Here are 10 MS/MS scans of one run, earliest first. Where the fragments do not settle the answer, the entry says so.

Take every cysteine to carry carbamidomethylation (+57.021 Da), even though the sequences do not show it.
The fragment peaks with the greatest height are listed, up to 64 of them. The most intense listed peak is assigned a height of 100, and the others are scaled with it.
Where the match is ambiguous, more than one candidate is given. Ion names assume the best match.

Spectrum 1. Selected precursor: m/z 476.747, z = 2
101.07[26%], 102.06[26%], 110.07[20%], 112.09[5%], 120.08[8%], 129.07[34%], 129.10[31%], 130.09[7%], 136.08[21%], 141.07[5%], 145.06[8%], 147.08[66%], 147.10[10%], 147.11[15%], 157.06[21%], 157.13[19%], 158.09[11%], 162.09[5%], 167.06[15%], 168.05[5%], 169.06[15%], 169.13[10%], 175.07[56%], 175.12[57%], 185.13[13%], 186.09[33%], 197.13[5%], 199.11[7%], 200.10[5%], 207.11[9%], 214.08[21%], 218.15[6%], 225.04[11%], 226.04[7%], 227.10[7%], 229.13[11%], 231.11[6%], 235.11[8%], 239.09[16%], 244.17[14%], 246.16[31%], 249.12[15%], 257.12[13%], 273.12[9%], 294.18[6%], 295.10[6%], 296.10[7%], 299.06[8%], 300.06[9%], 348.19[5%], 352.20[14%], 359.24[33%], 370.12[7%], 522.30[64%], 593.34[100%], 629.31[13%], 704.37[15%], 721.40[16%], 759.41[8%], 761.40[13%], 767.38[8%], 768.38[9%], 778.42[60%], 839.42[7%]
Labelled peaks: imm(Q) at 101.07; imm(R-NH3) at 112.09; imm(Y) at 136.08; int SG at 145.06; a(2) at 147.08; b(2)-H2O at 157.06; int IA-CO at 157.13; y(1)-NH3 at 158.09; b(2) at 175.07; y(1) at 175.12; int IA at 185.13; int GQ at 186.09; int QA at 200.10; int AY-CO at 207.11; b(3)-H2O at 214.08; y(2)-NH3 at 229.13; int AY at 235.11; y(2) at 246.16; int GQA at 257.12; int SGQ at 273.12; int AYI at 348.19; y(3) at 359.24; y(4) at 522.30; y(5) at 593.34; y(6)-NH3 at 704.37; y(6) at 721.40; y(7)-NH3 at 761.40; y(7) at 778.42
Top candidate: SSGQAYIAR (very strong, 99%)
Order not shown by the fragments: none

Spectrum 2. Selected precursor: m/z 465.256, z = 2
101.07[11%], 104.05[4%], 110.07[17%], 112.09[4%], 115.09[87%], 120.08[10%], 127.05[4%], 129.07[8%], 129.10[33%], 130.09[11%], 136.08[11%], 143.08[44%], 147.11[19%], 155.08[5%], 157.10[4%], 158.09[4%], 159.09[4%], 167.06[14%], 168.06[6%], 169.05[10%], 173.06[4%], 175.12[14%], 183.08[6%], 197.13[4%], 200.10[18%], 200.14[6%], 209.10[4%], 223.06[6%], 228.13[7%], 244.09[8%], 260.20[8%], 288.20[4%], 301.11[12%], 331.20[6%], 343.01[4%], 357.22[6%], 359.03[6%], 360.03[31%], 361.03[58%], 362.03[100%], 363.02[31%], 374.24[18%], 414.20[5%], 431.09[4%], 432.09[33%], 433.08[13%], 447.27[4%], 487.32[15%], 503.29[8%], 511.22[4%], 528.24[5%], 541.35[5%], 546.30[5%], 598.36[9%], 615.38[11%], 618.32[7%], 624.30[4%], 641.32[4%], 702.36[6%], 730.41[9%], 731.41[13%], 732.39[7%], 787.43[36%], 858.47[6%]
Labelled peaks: imm(Q) at 101.07; a(2) at 115.09; y(1)-H2O at 129.10; y(1)-NH3 at 130.09; b(2) at 143.08; y(1) at 147.11; b(3) at 200.10; int AGD at 244.09; y(2) at 260.20; int GDQ at 301.11; y(3)-NH3 at 357.22; y(3) at 374.24; int GDQL at 414.20; y(4) at 487.32; y(5)-NH3 at 598.36; y(5) at 615.38; y(6) at 730.41; y(7) at 787.43; y(8) at 858.47
Top candidate: AAGDQLNIK (very strong, 99%)
Order not shown by the fragments: none

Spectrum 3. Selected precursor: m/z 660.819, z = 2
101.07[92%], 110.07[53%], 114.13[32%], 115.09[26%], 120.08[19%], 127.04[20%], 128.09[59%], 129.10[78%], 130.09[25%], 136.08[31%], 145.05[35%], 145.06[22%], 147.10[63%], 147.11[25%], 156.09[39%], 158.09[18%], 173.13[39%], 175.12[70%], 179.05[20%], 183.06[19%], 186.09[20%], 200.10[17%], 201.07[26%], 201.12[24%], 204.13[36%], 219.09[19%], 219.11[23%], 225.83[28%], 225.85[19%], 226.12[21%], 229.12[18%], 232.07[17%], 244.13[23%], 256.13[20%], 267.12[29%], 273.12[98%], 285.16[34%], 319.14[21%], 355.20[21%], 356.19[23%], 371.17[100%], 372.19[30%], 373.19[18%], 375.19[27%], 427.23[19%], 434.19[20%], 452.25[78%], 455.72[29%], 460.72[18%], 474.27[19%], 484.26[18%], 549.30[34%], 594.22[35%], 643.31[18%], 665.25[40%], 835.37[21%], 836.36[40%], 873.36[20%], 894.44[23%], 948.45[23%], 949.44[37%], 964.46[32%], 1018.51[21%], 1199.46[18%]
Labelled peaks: imm(Q) at 101.07; y(1)-H2O at 129.10; y(1)-NH3 at 130.09; b(2) at 145.06; y(1) at 147.11; y(2) at 204.13; b(3) at 273.12; b(4) at 372.19; y(4) at 434.19; y(5) at 594.22; y(6) at 665.25; y(8) at 835.37; y(9) at 948.45; y(9) isotope at 949.44
Top candidate: SGQVLAVACDDGK as its M+1 isotope (very strong, 99%)
Order not shown by the fragments: S1-G2, A6-V7

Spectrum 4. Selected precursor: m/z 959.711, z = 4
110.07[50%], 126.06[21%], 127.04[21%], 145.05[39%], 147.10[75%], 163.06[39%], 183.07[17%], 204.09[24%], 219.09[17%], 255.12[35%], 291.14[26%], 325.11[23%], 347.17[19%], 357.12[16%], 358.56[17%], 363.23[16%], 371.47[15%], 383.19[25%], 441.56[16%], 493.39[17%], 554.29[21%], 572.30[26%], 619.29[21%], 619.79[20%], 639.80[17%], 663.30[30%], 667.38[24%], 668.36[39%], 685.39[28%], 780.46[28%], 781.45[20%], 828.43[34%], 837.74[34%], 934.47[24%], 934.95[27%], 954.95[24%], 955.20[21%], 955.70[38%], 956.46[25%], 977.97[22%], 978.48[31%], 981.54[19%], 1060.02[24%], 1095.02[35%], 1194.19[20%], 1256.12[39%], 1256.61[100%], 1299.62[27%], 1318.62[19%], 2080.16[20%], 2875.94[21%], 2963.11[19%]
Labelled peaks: imm(H) at 110.07; b(11) 2+ at 619.29; y(16) 2+ at 828.43; y(25) 3+ at 837.74; y(18) 2+ at 934.47; precursor-H2O 4+ at 954.95; precursor-NH3 4+ at 955.20; y(19) 2+ at 977.97; y(19) 2+ isotope at 978.48; y(21) 2+ at 1095.02; y(25) 2+ at 1256.12; y(25) 2+ isotope at 1256.61; y(26) 2+ at 1299.62
Top candidate: EQAAHEYLGTHSPGPAAYSPDVSPTRPSPPAYSSPGR as its M+1 isotope (weak, 60%)

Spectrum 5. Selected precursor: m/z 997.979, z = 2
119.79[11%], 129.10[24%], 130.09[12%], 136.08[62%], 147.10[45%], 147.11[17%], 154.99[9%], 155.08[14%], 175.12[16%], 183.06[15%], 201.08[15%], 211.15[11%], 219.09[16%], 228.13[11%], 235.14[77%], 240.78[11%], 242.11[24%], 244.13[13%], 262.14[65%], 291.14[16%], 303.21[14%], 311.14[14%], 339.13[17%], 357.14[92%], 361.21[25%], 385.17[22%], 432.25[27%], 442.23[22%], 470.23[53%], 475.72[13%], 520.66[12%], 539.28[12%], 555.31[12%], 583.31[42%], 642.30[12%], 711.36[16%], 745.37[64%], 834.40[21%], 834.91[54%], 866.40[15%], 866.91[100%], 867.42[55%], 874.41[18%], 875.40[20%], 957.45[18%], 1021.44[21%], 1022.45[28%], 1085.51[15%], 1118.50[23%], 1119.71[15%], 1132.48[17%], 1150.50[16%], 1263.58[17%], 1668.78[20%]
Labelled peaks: y(1)-H2O at 129.10; y(1)-NH3 at 130.09; imm(Y) at 136.08; y(1) at 147.11; a(2) at 235.14; int PGS at 242.11; y(2)-H2O at 244.13; y(2) at 262.14; int PGSD at 357.14; y(3) at 361.21; int PSEA at 385.17; y(4) at 432.25; int PGSDL at 470.23; int PGSDLI at 583.31; y(7) at 745.37; y(16) 2+ at 866.40; y(16) 2+ isotope at 866.91; y(8) at 874.41; y(9)-CH4SO at 957.45; y(9) at 1021.44; y(9) isotope at 1022.45; y(10)-CH4SO at 1085.51; y(10)-NH3 at 1132.48
Top candidate: YVPGSDLIQM(+15.99)EPSEAVDK as its M+1 isotope (weak, 60%) or YVPGSDLIQ(+0.98)M(+15.99)EPSEAVDK (very weak, 30%)

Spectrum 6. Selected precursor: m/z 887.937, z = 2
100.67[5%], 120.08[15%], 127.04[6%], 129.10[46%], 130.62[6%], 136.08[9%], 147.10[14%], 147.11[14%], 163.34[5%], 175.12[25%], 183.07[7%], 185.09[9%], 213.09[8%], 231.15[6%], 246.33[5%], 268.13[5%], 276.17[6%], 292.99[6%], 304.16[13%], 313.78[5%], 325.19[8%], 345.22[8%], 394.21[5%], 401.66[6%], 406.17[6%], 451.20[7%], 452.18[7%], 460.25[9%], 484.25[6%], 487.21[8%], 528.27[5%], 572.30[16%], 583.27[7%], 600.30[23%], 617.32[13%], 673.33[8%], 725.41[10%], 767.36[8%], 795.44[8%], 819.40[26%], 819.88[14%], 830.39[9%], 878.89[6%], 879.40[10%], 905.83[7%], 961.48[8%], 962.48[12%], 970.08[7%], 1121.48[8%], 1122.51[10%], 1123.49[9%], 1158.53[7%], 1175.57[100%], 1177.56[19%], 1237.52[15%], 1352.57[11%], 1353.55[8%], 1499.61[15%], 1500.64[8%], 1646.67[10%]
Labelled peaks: imm(F) at 120.08; y(1) at 175.12; b(2) at 185.09; b(3)-H2O at 268.13; int NLP at 325.19; y(3) at 345.22; y(4) at 460.25; b(5) at 487.21; a(6) at 572.30; b(6)-NH3 at 583.27; b(6) at 600.30; y(8) at 830.39; y(11)-NH3 at 1158.53; y(11) at 1175.57
Top candidate: PSTSNLPTFSAPDDVAR (strong, 90%)
Organism: Chlamydomonas reinhardtii | Order not shown by the fragments: P1-S2, T3-N5, P7-F9, S10-D13, V15-A16

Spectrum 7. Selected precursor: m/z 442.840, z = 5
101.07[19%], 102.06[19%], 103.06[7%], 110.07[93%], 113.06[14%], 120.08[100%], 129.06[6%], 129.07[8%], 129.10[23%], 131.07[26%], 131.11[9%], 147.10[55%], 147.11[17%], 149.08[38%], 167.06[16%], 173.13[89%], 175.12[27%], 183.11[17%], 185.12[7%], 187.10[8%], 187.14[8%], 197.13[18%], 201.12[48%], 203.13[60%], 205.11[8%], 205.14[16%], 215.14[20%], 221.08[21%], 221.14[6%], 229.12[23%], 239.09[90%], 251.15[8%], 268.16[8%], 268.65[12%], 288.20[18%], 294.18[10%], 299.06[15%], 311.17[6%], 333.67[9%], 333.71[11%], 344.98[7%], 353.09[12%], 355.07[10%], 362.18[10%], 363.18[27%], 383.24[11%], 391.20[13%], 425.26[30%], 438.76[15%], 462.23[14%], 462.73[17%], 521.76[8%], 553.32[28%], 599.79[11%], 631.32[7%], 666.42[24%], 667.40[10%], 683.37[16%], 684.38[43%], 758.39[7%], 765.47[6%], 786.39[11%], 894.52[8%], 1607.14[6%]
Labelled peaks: imm(Q) at 101.07; a(1) at 102.06; imm(H) at 110.07; imm(F) at 120.08; y(1) at 175.12; a(2) at 215.14; y(4)-NH3 2+ at 268.65; y(2) at 288.20; y(5) 2+ at 333.71; b(3)-H2O at 362.18; y(6) 2+ at 383.24; y(3) at 425.26; y(7)-H2O 2+ at 438.76; b(8)-H2O 2+ at 462.23; b(8)-H2O 2+ isotope at 462.73; y(4) at 553.32; b(10)-H2O 2+ at 599.79; y(6) at 765.47; b(7)-H2O at 786.39; y(7) at 894.52
Top candidate: ELHSSLHHFQVEVLQHLR as its M+1 isotope (strong, 90%)
Organism: Chlamydomonas reinhardtii | Order not shown by the fragments: E1-V11

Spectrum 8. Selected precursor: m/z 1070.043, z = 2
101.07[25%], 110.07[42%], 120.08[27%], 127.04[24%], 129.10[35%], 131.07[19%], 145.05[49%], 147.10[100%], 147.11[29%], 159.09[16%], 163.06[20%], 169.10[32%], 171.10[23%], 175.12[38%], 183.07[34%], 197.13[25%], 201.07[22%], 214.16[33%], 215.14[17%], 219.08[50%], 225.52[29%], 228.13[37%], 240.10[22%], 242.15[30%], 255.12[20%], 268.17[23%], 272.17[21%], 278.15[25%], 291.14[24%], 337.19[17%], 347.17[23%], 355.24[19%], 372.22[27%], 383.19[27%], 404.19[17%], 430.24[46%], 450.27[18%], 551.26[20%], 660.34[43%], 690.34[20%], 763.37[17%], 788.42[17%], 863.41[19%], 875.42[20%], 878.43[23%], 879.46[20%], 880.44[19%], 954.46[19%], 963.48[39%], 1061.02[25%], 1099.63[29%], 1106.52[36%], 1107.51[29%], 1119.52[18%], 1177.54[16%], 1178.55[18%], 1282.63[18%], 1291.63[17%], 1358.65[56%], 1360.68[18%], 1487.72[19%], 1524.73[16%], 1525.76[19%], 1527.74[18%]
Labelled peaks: a(1) at 101.07; y(1)-H2O at 129.10; y(1) at 147.11; a(2) at 214.16; b(2) at 242.15; y(2) at 278.15; b(3) at 355.24; y(6) at 660.34; y(14) 2+ at 763.37; b(10) at 1107.51
Top candidate: QLLEQGGMYSLEKPIGDMK as its M+2 isotope (moderate, 65%)

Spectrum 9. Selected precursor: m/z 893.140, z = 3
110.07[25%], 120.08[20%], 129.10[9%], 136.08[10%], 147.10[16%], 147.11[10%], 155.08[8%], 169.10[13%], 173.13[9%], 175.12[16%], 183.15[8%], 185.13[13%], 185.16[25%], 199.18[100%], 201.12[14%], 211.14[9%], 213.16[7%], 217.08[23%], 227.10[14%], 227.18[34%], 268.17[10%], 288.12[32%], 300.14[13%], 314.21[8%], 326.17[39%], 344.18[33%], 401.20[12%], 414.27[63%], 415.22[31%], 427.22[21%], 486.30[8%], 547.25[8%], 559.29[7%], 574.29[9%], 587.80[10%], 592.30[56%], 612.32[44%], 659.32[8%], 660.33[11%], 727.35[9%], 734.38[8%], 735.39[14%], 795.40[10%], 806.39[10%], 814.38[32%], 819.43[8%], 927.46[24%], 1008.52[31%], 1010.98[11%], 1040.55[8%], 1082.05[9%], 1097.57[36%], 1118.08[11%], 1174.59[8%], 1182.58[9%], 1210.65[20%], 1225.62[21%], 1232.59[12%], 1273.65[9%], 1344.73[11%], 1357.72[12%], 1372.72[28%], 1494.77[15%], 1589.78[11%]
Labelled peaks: imm(H) at 110.07; imm(F) at 120.08; int IS-CO at 173.13; y(1) at 175.12; a(2) at 199.18; int IS at 201.12; int SE at 217.08; b(2) at 227.18; int SEA at 288.12; b(3) at 314.21; int ISEA at 401.20; y(6) at 612.32; int PSHTVH at 659.32; b(12) 2+ at 660.33; y(7) at 727.35; y(8) at 814.38; y(9) at 927.46; y(19) 2+ at 1008.52; y(10) at 1040.55; y(20) 2+ at 1082.05; y(11) at 1097.57; y(12) at 1210.65; y(23) 2+ at 1225.62; y(24)-NH3 2+ at 1273.65; y(13) at 1357.72; y(14) at 1494.77
Top candidate: LISEAFPSHTVHFIGLLSDGGVHSR as its M+1 isotope (very strong, 99%)
Order not shown by the fragments: E4-A5, P7-V11, G20-S24

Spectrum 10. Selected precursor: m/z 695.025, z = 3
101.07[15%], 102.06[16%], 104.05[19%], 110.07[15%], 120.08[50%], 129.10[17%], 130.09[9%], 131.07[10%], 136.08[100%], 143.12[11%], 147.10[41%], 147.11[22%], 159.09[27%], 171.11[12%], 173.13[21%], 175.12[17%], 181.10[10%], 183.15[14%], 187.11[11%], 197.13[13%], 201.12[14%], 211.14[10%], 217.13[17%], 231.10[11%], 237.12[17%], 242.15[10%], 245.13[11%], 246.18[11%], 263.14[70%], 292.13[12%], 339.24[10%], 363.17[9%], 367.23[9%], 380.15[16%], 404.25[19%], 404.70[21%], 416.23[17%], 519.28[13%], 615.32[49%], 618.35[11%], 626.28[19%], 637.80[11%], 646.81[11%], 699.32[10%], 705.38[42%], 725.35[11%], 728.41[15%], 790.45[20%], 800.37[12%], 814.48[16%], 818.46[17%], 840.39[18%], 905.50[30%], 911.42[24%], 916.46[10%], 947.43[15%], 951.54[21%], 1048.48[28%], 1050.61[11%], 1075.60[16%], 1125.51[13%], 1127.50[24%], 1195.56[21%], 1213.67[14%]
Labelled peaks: imm(Q) at 101.07; y(1)-H2O at 129.10; y(1)-NH3 at 130.09; imm(Y) at 136.08; y(1) at 147.11; imm(W) at 159.09; y(2) at 246.18; y(4) at 404.25; y(5) at 519.28; y(6) at 618.35; y(7) at 705.38; y(8) at 818.46; y(9) at 905.50; y(11) at 1075.60
Top candidate: WGSVNTAYQGLSLSVDSAVK as its M+1 isotope (strong, 90%)
Organism: Chlamydomonas reinhardtii | Order not shown by the fragments: W1-Q9, G10-L11, S17-A18

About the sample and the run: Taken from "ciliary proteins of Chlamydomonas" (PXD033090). The sample originates from Chlamydomonas reinhardtii. The sample: strain: 21gr (CC-1690, mt+); genotype: wild type; material: cilia. Digestion protease: trypsin. Fragmentation by HCD; spectra measured on Q Exactive HF.